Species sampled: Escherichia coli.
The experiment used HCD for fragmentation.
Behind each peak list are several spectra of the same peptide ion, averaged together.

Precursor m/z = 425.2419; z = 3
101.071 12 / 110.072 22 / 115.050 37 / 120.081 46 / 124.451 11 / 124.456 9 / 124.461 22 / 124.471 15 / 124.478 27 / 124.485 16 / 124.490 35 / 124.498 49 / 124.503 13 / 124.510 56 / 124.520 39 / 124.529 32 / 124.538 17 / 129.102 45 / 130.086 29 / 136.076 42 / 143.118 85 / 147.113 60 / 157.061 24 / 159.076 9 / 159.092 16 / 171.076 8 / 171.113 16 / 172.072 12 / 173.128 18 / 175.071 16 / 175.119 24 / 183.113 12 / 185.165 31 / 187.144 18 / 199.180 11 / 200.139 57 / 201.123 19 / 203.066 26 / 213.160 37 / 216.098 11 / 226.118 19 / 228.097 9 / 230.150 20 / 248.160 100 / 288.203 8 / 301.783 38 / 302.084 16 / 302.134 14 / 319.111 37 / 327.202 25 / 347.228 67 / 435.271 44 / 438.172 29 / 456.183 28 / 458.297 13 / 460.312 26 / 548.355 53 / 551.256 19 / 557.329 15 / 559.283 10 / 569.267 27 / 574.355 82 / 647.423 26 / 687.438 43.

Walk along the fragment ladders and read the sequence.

The precursor ion (m/z 425.2419, charge 3+) has a neutral mass of 1272.704 Da.

y-ion ladder, read starting at the C-terminus, from H2O plus a proton (19.018):
y1 147.113: +128.095 = K
y2 248.160: +101.047 = T
y3 347.228: +99.068 = V
y4 460.312: +113.084 = L/I
y5 574.355: +114.043 = N
y6 687.438: +113.083 = L/I
End of the y ladder to MH+: 586.27 = a gap, left open

The b ladder begins at 1.007 (a proton) and is read from the N-terminus:
b? 115.050: +114.043 = maybe N, or G + G
b? 172.072: +57.022 = G

From b 172.072, y 687.438 and the neutral mass: 415.21 = a gap, left open

Sequence with mass gaps: [gap 114.043]G[gap 415.21]LNLVTK. I and L are not distinguished.

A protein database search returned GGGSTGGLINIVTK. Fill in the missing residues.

GG accounts for the 114.043 gap (calc. 114.043).
STGGL accounts for the 415.21 gap (calc. 415.207).
Total: 1272.704 Da calculated, 1272.704 Da from the precursor.

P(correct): 0.99
Identified fragments:
115.050 → b2
129.102 → y1-H2O
130.086 → y1-NH3
147.113 → y1
172.072 → b3
216.098 → internal-TGG
230.150 → y2-H2O
248.160 → y2
327.202 → internal-NIV
347.228 → y3
456.183 → b7-H2O
460.312 → y4
557.329 → y5-NH3
569.267 → b8-H2O
574.355 → y5
687.438 → y6